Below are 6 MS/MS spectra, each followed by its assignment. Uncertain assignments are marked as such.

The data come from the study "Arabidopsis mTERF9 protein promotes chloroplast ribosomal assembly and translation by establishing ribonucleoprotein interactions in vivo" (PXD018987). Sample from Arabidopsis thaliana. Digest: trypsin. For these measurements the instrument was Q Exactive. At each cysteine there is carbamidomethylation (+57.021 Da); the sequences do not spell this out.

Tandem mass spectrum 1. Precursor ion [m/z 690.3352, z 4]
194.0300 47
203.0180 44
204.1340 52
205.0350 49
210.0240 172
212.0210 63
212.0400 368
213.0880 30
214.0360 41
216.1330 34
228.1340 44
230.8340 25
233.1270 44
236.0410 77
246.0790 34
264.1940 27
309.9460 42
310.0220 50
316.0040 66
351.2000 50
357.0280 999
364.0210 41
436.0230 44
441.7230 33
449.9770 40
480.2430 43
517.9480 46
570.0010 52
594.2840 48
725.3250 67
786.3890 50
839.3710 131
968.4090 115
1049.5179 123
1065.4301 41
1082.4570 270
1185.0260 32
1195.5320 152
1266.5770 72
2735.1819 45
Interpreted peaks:
- 204.1340: y2 +GK
- 351.2000: y3 +F
- 480.2430: y4 +E
- 594.2840: y5 +N
- 725.3250: y6 +M
- 839.3710: y7 +N
- 968.4090: y8 +E
- 1082.4570: y9 +N
- 1195.5320: y10 +I
- 1266.5770: y11 +A
- 1065.4301: y9-NH3
Possible sequences:
- HADPSWTSQQIKIAINENMNEFGK, probability 90%
Precursor error: -2.3 ppm
Backbone bonds with an ion: 10 of 23
Termini: one end was not made by the enzyme

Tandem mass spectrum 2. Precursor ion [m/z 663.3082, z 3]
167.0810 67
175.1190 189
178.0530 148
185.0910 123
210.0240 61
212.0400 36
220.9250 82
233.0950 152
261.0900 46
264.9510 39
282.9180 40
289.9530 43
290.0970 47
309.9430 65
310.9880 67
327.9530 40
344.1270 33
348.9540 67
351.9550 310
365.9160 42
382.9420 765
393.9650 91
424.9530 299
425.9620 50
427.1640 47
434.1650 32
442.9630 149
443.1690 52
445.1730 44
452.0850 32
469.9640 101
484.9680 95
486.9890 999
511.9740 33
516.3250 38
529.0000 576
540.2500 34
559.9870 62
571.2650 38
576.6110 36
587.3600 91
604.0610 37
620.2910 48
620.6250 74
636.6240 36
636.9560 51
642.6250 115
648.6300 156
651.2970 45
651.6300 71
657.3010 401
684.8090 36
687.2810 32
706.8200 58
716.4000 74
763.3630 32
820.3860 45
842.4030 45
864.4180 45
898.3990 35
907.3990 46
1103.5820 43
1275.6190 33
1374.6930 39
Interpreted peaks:
- 175.1190: y1 +R
- 516.3250: y4 +VNK
- 587.3600: y5 +A
- 716.4000: y6 +E
- 1103.5820: y10
- 657.3010: y12++ +GD[+37.9469]
- 706.8200: y13++ +V
- 763.3630: y14++ +I
- 864.4180: y16++ +TT
- 576.6110: y16+++
- 620.2910: y17+++ +M
- 261.0900: b2 +EM
- 907.3990: b17++
- 344.1270: b3-H2O
- 445.1730: b4-H2O
- 898.3990: b17-H2O++
- 233.0950: a2
- 620.6250: y17+++ isotope
Possible sequences:
- EMTTIVGDGTTQEAVNKR with a calcium ion in place of two protons (+37.947 Da); the site is not settled, probability 90%

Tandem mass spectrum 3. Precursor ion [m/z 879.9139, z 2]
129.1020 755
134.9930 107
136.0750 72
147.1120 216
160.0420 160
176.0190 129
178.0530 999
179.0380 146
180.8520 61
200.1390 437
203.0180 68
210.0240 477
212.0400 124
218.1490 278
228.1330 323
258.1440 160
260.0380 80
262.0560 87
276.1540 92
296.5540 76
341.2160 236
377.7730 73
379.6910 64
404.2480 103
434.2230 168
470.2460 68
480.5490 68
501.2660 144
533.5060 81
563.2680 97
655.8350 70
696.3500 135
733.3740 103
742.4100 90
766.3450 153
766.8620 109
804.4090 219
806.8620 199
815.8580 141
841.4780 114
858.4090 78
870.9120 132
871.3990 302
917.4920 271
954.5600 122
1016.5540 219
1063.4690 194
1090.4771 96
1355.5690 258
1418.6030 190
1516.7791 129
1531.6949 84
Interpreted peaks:
- 147.1120: y1 +K
- 276.1540: y2 +E
- 404.2480: y3 +K
- 696.3500: y5 +YE
- 1090.4771: y8 +E[+21.9819]QD
- 1418.6030: y11 +EQA
- 1531.6949: y12 +I
- 766.3450: y12++
- 228.1330: b2 +NL
- 341.2160: b3 +I
- 1063.4690: b9
- 1355.5690: b11 +YE
- 806.8620: b13++ +KE
- 129.1020: y1-H2O
- 258.1440: y2-H2O
- 200.1390: a2
- 870.9120: precursor-H2O++
- 871.3990: precursor-NH3++
- 136.0750: imm Y
Possible sequences:
- NLIEQAEQDYEKEK and a sodium ion in place of a proton (+21.982 Da), position not fixed by the fragments, probability 90%

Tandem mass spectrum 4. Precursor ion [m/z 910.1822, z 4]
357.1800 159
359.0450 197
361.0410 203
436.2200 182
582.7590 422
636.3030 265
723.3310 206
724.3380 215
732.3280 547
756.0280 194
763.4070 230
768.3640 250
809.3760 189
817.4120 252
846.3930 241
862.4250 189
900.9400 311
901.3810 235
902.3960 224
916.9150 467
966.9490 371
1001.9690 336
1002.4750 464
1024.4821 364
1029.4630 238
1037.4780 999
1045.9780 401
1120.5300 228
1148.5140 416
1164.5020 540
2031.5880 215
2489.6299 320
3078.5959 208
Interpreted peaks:
- 436.2200: y4
- 636.3030: y6 +AE
- 1024.4821: y10
- 809.3760: y15++
- 916.9150: y18++ +SAG
- 1001.9690: y20++ +AV
- 1037.4780: y21++ +A
- 1164.5020: b10
- 582.7590: b10++
- 732.3280: b13++ +LAD
- 862.4250: y8-H2O
- 723.3310: b13-H2O++
- 1002.4750: y20++ isotope
Possible sequences:
- LM[+15.9949]SKEVEDSELADVAAVSAGNNHEVGSMIAEAMSK as its M+2 isotope, probability 90%
Backbone bonds with an ion: 9 of 34

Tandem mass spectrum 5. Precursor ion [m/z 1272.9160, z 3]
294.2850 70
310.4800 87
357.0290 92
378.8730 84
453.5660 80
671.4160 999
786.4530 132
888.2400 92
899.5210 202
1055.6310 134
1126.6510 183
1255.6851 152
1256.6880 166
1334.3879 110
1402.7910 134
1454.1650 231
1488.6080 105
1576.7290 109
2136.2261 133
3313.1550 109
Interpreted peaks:
- 671.4160: y6
- 786.4530: y7 +D
- 899.5210: y8 +I
- 1055.6310: y10 +GV
- 1126.6510: y11 +A
- 1255.6851: y12 +E
- 1402.7910: y13 +F
- 1256.6880: y12 isotope
Possible sequences:
- IM[+15.9949]FSDWEN[+0.9840]GYNAMTDTYENLFEAGVIDPAKVTR as its M+2 isotope, probability 40%
- IM[+15.9949]FSDWENGYNAMTDTYEN[+0.9840]LFEAGVIDPAKVTR as its M+2 isotope, probability 10%
- IM[+15.9949]FSDWENGYN[+0.9840]AMTDTYENLFEAGVIDPAKVTR as its M+2 isotope, probability 10%
- something else, probability 40%

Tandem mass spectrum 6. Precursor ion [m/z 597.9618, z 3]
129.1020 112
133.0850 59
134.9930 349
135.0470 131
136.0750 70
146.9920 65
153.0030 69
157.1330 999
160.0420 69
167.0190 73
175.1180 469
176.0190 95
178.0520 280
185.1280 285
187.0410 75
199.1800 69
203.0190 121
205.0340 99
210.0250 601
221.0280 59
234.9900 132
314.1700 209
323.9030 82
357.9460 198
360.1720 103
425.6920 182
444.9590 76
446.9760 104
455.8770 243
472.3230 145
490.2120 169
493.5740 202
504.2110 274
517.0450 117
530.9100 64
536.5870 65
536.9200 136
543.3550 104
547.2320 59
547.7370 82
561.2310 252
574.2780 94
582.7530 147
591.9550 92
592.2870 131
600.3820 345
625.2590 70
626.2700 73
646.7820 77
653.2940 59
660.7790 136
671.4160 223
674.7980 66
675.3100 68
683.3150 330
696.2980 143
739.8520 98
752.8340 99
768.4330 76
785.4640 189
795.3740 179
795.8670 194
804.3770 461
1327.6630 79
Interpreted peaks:
- 175.1180: y1 +R
- 472.3230: y4 +ALI
- 543.3550: y5 +A
- 600.3820: y6 +G
- 671.4160: y7 +A
- 785.4640: y8 +N
- 683.3150: y13++
- 739.8520: y14++ +L
- 493.5740: y14+++
- 804.3770: y15++ +E
- 536.5870: y15+++
- 574.2780: y16+++ +I
- 185.1280: b2 +AI
- 314.1700: b3 +E
- 768.4330: y8-NH3
- 626.2700: y12-NH3++
- 674.7980: y13-NH3++
- 795.3740: y15-H2O++
- 795.8670: y15-NH3++
- 157.1330: a2
- 591.9550: precursor-H2O+++
- 592.2870: precursor-NH3+++
Possible sequences:
- AIELPNAMENAGAALIR + a calcium ion in place of two protons (+37.947 Da) (site open), probability 90%